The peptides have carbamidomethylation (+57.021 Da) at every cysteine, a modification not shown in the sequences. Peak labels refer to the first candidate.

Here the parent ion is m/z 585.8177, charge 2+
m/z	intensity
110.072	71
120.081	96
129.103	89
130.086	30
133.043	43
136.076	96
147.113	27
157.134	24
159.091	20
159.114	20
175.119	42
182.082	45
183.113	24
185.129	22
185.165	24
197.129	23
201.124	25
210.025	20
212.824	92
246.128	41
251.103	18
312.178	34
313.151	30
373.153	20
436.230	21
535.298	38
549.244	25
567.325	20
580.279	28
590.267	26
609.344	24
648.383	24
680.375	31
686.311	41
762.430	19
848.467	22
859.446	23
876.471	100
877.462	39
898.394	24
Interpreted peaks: 182.08 = y1 | 185.13 = b2 | 436.23 = b4 | 535.30 = b5 | 648.38 = b6 | 762.43 = b7 | 876.47 = b8 | 859.45 = b8-NH3 | 157.13 = a2 | 110.07 = immonium H | 136.08 = immonium Y
Call: IANHVLNNLY (confident, 99%)
Modified residues: none
Precursor error: +1.3 ppm
Bond coverage: 7 of 9
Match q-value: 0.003
Neutral mass: 1169.621 Da
Order not shown by the fragments: I1-A2, N3-H4

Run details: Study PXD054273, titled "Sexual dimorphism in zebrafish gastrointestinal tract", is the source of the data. Sample species: Danio rerio. Sample details: material: gastrointestinal tract. Protease for the digest: trypsin. Note that the data were acquired on Q Exactive HF with HCD fragmentation.